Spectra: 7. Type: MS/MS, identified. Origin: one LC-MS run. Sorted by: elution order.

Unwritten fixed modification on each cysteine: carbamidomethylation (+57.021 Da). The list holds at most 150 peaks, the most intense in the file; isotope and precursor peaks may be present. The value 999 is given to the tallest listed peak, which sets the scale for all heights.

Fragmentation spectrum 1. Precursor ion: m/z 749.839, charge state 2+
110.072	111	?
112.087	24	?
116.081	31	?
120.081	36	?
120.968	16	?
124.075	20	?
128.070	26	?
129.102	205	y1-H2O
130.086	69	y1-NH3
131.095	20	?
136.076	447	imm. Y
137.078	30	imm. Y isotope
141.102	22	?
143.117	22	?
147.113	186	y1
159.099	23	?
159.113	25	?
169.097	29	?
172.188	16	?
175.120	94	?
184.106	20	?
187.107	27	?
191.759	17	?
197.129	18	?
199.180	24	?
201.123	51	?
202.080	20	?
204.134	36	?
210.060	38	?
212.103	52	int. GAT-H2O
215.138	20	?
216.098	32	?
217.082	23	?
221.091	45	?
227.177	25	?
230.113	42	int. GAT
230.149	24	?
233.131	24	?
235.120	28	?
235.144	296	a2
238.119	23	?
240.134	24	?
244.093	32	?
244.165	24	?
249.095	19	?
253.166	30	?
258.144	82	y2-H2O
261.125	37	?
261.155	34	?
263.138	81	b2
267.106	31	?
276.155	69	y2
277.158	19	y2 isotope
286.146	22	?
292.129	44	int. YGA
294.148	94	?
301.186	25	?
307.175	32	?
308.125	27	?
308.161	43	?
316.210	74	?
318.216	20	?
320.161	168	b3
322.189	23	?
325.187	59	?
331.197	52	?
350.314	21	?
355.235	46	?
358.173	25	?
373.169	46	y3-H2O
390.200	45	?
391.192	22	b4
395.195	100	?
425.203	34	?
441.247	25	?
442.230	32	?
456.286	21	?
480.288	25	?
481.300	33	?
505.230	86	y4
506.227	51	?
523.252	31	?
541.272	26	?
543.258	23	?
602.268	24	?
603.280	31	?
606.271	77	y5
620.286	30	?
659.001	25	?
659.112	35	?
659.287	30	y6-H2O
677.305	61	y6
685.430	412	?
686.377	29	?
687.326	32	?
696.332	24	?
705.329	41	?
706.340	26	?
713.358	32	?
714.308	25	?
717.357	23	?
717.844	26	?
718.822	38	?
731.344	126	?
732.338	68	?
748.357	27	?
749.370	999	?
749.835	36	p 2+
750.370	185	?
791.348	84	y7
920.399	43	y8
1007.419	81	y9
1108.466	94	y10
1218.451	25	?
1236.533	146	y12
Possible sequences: {"VYGATSENATNDEK": "99%"}
Mods: none
Molecular formula: C61H95N17O27
Matched intensity: 36%
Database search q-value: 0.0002

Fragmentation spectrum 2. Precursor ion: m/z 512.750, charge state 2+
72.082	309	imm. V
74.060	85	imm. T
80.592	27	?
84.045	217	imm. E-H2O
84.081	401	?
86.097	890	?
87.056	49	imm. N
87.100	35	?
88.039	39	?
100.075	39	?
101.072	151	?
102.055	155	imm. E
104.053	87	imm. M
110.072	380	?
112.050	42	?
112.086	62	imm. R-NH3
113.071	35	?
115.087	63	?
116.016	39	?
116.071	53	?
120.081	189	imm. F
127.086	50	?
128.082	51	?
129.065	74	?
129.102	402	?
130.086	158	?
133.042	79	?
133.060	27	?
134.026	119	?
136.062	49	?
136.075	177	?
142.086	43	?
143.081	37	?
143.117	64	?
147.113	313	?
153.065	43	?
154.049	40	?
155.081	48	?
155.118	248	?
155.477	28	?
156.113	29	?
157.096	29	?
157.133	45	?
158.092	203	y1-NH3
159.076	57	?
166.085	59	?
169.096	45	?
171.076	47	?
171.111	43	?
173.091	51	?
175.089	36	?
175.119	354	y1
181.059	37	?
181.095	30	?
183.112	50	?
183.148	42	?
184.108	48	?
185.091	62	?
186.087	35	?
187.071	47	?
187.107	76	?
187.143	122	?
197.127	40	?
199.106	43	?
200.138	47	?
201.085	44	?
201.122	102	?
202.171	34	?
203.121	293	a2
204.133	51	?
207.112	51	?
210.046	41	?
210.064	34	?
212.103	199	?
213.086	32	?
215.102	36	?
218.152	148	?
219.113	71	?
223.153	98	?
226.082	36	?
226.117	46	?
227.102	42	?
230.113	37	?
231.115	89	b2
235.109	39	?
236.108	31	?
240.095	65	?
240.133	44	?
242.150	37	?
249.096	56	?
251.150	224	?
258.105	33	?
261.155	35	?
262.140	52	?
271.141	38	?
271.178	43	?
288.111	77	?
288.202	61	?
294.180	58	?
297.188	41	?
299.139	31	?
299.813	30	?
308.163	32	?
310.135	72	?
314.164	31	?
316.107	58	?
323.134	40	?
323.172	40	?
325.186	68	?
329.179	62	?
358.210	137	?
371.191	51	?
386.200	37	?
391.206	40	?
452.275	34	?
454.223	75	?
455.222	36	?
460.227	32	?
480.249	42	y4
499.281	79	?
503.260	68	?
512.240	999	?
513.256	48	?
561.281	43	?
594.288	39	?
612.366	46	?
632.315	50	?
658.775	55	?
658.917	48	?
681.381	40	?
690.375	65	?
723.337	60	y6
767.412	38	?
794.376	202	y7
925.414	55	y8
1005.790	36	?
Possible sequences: {"VMAENTFGR": "99%"}
Mods: none
Molecular formula: C43H69N13O14S
Matched intensity: 20%
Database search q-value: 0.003

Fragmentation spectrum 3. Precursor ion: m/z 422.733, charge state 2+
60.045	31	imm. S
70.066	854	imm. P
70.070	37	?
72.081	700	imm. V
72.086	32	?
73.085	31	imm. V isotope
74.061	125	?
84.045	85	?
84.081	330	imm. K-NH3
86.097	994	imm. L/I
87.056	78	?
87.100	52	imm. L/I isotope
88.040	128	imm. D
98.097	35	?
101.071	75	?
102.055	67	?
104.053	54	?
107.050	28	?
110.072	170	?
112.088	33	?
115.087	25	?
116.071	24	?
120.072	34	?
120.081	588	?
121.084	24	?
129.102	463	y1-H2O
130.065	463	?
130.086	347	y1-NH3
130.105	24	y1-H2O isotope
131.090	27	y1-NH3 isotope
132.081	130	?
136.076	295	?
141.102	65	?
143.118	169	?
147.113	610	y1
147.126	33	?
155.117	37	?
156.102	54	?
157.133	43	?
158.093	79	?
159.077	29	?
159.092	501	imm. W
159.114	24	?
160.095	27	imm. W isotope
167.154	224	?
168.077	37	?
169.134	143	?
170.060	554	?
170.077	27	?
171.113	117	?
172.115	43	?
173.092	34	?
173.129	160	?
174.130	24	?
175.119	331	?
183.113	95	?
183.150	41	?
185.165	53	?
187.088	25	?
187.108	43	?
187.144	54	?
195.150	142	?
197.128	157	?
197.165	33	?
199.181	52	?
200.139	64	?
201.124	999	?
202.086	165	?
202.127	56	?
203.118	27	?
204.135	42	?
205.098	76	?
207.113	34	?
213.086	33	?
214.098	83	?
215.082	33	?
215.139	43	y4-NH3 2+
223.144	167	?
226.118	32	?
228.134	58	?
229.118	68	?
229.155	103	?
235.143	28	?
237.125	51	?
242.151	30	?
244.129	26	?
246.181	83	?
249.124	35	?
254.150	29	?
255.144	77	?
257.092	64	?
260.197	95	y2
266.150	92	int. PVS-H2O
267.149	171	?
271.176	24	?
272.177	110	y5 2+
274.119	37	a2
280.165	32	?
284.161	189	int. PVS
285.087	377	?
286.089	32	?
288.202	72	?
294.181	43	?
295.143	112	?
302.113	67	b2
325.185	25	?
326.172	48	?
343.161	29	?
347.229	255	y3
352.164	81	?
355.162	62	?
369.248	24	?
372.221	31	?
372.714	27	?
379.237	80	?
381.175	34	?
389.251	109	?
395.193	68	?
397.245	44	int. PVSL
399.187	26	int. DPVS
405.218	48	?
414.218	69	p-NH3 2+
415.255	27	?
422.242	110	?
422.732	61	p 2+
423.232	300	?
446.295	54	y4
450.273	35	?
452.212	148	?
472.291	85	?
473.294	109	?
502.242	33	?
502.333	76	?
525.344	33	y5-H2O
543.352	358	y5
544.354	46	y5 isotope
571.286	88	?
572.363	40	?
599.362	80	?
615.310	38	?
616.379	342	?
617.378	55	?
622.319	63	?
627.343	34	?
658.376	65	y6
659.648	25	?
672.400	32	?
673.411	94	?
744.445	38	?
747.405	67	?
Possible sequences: {"WDPVSLK": "99%"}
Mods: none
Molecular formula: C40H61N9O11
Matched intensity: 38%
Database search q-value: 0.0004

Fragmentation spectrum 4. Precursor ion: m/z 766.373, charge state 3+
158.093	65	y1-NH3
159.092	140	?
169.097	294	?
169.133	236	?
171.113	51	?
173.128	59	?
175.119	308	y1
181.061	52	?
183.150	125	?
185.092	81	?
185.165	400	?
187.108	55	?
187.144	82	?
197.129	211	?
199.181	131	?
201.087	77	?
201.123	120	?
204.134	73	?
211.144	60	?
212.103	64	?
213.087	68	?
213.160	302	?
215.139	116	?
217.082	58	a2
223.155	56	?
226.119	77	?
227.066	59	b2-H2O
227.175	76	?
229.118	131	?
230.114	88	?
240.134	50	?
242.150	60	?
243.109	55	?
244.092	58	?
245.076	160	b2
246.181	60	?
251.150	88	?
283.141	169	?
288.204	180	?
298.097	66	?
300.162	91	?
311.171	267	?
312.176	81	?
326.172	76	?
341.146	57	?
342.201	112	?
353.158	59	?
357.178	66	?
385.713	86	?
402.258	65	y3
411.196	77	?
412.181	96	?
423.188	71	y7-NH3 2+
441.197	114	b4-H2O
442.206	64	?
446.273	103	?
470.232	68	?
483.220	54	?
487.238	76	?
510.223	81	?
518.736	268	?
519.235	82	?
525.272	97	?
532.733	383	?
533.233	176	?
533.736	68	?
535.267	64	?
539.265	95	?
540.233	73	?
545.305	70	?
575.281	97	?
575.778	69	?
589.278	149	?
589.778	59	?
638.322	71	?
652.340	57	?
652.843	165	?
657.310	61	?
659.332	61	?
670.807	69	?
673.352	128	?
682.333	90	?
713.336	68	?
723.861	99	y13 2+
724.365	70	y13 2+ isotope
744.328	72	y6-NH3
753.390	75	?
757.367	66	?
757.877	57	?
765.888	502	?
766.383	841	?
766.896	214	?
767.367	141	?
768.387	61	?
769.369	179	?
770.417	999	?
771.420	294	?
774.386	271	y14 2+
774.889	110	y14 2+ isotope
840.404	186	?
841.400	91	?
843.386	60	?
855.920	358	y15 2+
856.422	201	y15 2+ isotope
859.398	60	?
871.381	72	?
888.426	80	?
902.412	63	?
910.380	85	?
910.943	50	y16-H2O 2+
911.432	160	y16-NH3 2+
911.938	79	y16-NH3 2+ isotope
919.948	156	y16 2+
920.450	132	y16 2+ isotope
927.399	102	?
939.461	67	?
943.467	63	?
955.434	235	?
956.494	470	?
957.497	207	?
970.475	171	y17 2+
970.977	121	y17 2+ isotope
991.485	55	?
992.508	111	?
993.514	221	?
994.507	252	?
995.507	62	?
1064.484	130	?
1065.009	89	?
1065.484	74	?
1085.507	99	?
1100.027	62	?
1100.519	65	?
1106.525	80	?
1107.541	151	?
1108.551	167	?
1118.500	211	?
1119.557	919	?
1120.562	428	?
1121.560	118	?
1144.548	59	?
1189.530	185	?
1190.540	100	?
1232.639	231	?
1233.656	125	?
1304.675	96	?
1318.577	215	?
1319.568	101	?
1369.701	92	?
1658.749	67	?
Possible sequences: {"EDLTQYTTVEVVGTDEDRAR": "90%"}
Mods: none
Molecular formula: C95H153N27O39
Matched intensity: 14%
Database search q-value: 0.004
Looks chimeric with: PANQQVECHIYWPQQELR [z=3] - b2 169.097, b3 283.141, y2 288.204, y4 545.305, b7 767.367, y6 770.417, b8 927.399, y7 956.494, y8 1119.557, y9 1232.639, y10 1369.701

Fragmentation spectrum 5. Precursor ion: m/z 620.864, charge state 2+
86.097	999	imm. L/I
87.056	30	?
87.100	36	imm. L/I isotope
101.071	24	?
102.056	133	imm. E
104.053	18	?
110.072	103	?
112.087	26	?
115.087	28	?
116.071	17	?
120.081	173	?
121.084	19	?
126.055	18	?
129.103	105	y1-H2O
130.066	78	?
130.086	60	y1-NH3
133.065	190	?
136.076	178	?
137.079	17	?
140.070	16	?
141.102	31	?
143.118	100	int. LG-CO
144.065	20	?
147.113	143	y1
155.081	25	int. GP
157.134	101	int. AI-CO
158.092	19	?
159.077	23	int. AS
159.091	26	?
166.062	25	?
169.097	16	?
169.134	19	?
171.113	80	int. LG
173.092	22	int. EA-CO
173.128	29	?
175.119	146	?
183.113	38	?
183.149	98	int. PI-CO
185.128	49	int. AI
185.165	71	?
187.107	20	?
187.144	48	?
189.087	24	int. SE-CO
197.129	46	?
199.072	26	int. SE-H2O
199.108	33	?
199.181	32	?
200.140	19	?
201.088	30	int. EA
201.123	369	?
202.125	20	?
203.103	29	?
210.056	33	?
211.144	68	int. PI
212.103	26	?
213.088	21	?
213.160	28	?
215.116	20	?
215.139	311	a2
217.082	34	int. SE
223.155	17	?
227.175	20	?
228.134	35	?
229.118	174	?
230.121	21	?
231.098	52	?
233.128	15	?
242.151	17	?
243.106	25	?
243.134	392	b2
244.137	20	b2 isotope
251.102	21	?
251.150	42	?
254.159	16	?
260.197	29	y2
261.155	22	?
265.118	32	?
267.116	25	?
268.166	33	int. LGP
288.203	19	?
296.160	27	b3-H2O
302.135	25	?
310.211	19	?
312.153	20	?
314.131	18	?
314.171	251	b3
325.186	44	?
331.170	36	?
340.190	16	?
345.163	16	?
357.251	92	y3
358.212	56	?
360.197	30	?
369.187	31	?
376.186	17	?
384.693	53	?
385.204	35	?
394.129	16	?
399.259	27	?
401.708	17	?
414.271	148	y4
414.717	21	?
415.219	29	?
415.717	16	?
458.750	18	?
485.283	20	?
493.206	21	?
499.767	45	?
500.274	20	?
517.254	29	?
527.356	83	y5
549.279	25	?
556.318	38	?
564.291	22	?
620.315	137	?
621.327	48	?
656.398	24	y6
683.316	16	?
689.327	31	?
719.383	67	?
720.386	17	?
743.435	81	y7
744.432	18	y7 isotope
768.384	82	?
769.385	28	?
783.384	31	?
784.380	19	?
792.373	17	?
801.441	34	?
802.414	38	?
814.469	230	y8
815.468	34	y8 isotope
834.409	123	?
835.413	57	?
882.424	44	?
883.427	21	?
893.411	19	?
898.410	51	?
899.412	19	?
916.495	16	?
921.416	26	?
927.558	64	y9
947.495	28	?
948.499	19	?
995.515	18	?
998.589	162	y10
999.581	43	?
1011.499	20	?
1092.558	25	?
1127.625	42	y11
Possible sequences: {"IEAIASELGPIK": "99%"}
Mods: none
Molecular formula: C56H97N13O18
Matched intensity: 48%
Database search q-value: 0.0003

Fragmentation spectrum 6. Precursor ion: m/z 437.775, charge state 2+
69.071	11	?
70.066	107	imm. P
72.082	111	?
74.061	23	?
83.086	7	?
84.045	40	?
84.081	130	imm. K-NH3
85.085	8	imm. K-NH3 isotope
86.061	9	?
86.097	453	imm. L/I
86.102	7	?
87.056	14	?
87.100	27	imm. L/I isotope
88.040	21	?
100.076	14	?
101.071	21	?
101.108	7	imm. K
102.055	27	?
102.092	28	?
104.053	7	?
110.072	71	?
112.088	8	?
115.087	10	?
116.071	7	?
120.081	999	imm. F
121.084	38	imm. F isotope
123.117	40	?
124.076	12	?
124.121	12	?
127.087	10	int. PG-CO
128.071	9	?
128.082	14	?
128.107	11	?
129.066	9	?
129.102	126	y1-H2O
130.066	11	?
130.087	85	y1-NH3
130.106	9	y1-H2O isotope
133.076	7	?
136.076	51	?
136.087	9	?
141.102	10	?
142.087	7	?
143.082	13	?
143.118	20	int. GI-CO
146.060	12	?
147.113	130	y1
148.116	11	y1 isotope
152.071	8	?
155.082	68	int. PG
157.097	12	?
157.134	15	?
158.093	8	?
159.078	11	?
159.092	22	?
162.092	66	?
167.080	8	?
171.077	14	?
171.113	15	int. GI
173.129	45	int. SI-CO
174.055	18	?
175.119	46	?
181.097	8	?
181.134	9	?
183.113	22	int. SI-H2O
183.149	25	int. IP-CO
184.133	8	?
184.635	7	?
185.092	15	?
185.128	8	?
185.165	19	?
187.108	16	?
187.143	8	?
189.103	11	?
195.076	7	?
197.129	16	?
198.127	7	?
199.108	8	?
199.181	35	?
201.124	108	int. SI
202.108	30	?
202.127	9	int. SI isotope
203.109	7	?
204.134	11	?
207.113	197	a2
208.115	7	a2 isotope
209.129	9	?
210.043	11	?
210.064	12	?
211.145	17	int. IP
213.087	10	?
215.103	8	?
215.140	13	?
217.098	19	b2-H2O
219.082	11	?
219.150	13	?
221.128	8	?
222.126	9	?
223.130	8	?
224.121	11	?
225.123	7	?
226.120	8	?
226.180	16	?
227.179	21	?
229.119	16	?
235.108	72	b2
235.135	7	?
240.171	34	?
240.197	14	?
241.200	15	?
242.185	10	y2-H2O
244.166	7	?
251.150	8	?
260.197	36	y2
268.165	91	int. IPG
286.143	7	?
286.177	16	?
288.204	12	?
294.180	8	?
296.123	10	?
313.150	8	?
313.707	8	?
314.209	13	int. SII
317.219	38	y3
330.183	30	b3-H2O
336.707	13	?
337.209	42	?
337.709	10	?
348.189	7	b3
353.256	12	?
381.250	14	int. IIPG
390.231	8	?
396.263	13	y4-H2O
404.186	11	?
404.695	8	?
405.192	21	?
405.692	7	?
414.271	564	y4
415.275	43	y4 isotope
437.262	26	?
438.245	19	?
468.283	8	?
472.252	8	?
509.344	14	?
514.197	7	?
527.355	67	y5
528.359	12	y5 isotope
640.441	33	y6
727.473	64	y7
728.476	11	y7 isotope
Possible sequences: {"FSIIPGIK": "99%"}
Mods: none
Molecular formula: C43H71N9O10
Matched intensity: 69%
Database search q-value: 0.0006

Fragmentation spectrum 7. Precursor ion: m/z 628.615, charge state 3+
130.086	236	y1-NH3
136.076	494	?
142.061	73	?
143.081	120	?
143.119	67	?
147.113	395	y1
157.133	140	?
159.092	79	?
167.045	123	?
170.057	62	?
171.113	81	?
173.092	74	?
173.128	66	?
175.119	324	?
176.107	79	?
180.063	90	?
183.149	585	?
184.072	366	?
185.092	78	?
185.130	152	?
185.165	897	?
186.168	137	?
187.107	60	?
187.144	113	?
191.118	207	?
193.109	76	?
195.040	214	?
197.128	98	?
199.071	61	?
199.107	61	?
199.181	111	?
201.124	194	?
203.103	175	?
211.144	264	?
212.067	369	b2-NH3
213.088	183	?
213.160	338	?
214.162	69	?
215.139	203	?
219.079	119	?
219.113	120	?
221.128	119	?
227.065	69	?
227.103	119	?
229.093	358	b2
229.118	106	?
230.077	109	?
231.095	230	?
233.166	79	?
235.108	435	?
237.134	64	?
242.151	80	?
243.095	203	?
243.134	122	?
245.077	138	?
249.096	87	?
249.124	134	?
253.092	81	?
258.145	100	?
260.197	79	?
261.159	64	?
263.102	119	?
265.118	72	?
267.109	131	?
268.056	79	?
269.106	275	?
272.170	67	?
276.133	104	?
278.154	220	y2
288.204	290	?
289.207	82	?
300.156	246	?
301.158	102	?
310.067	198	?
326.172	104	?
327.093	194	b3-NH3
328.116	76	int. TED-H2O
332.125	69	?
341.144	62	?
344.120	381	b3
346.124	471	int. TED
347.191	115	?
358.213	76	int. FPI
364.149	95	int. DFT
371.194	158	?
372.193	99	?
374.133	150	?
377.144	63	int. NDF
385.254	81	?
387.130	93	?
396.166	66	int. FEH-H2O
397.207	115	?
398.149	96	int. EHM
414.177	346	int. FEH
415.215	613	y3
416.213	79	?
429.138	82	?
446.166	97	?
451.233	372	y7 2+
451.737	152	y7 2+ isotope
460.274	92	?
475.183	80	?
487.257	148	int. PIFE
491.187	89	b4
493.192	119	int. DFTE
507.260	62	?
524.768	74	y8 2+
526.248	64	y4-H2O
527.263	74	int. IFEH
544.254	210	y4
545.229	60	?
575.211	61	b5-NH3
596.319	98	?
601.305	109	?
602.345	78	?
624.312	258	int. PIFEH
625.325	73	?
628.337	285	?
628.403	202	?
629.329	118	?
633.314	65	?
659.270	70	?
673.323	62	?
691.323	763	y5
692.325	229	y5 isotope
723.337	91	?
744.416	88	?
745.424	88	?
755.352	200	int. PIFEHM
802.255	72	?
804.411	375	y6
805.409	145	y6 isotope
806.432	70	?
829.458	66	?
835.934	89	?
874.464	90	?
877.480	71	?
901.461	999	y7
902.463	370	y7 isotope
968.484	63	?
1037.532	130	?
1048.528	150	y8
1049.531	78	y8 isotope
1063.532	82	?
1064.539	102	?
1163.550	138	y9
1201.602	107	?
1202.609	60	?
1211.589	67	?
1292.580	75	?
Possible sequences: {"NNDFTEDFPIFEHMK": "99%"}
Mods: none
Molecular formula: C85H118N20O27S
Matched intensity: 38%
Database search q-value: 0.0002

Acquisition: Species listed for the study: Caenorhabditis elegans and Homo sapiens. The enzyme used for digestion was trypsin. Instrument: Q Exactive HF (fragmentation by HCD).